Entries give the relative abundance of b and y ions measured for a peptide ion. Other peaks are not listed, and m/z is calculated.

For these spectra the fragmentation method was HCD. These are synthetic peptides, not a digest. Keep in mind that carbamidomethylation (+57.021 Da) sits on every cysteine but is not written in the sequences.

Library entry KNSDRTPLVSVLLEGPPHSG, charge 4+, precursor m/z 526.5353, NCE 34
163.0713,5 "y2"
223.1057,3 "b4²⁺"
247.6215,18 "y5²⁺"
276.1323,6 "y6²⁺"
300.1302,15 "y3"
397.1830,37 "y4"
456.7485,15 "b8²⁺"
494.2358,55 "y5"
506.2827,32 "b9²⁺"
518.2946,2 "b14³⁺"
549.7988,90 "b10²⁺"
551.2573,75 "y6"
599.3329,100 "b11²⁺"
620.9987,9 "y18³⁺"
655.8750,71 "b12²⁺"
680.2998,45 "y7"
702.3529,4 "b6"
712.4170,12 "b13²⁺"
793.3839,19 "y8"
906.4680,2 "y9"
912.4897,4 "b8"
1011.5582,5 "b9"
1098.5902,7 "b10"
1197.6586,7 "b11"

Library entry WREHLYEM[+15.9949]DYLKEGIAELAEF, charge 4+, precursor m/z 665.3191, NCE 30
166.0863,100 "y1"
295.1288,7 "y2"
361.6903,8 "b5²⁺"
443.2219,7 "b6²⁺"
507.7432,10 "b7²⁺"
581.2609,4 "b8²⁺"
609.2892,11 "b4"
622.9542,3 "b14³⁺"
638.7744,17 "b9²⁺"
720.3061,18 "b10²⁺"
722.3733,17 "b5"
727.3421,13 "b17³⁺"
776.8481,17 "b11²⁺"
885.4366,9 "b6"
905.4169,5 "b13²⁺"
990.4697,9 "b15²⁺"
1014.4792,6 "b7"
1025.9882,13 "b16²⁺"
1090.5095,18 "b17²⁺"
1276.5415,5 "b9"

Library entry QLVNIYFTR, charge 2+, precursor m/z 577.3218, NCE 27
175.1190,7 "y1"
242.1499,30 "b2"
276.1666,11 "y2"
293.6528,1 "y4²⁺"
341.2183,15 "b3"
350.1949,1 "y5²⁺"
407.2163,3 "y6²⁺"
423.2350,36 "y3"
455.2613,3 "b4"
456.7505,2 "y7²⁺"
513.2925,1 "y8²⁺"
586.2984,100 "y4"
699.3824,27 "y5"
731.4086,1 "b6"
813.4254,73 "y6"
912.4938,71 "y7"
1025.5779,5 "y8"

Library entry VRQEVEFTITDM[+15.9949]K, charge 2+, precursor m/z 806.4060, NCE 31
147.1128,26 "y1"
256.1768,6 "b2"
294.1482,100 "y2"
371.1981,5 "b6²⁺"
409.1751,19 "y3"
495.2562,7 "b8²⁺"
510.2228,37 "y4"
513.2780,17 "b4"
612.3464,10 "b5"
724.3546,7 "y6"
741.3890,32 "b6"
888.4574,35 "b7"
989.5051,44 "b8"
1102.5891,58 "b9"
1203.6368,33 "b10"
1318.6637,97 "b11"
1465.6991,6 "b12"

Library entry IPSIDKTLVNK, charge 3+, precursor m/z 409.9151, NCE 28
147.1128,6 "y1"
211.1441,3 "b2"
237.1577,1 "y4²⁺"
261.1557,12 "y2"
287.6816,2 "y5²⁺"
298.1761,3 "b3"
351.7291,1 "y6²⁺"
360.2242,10 "y3"
378.2185,1 "b7²⁺"
409.2425,3 "y7²⁺"
465.7846,6 "y8²⁺"
473.3082,8 "y4"
509.3006,30 "y9²⁺"
526.2871,1 "b5"
557.8270,100 "y10²⁺"
574.3559,8 "y5"
654.3821,1 "b6"
702.4509,5 "y6"
755.4298,2 "b7"
817.4778,10 "y7"
930.5618,5 "y8"
1017.5939,6 "y9"

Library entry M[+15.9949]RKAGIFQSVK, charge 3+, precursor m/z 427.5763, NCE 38
147.1128,100 "y1"
246.1812,27 "y2"
252.1416,7 "b4²⁺"
280.6523,4 "b5²⁺"
304.1438,6 "b2"
304.6738,3 "y5²⁺"
333.2133,61 "y3"
337.1943,16 "b6²⁺"
361.2158,1 "y6²⁺"
410.7285,12 "b7²⁺"
425.2451,5 "y8²⁺"
432.2387,12 "b3"
461.2718,25 "y4"
474.7578,5 "b8²⁺"
503.2759,9 "b4"
518.2739,1 "b9²⁺"
560.2973,23 "b5"
608.3402,49 "y5"
673.3814,12 "b6"
721.4243,3 "y6"
778.4457,5 "y7"
820.4498,4 "b7"

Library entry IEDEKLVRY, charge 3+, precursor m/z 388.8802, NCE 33
182.0812,7 "y1"
243.1339,5 "b2"
338.1823,24 "y2"
339.7185,11 "y5²⁺"
358.1609,4 "b3"
404.2398,8 "y6²⁺"
437.2507,57 "y3"
461.7533,10 "y7²⁺"
526.2745,10 "y8²⁺"
550.3348,100 "y4"
615.2985,2 "b5"
678.4297,28 "y5"
807.4723,12 "y6"
922.4993,4 "y7"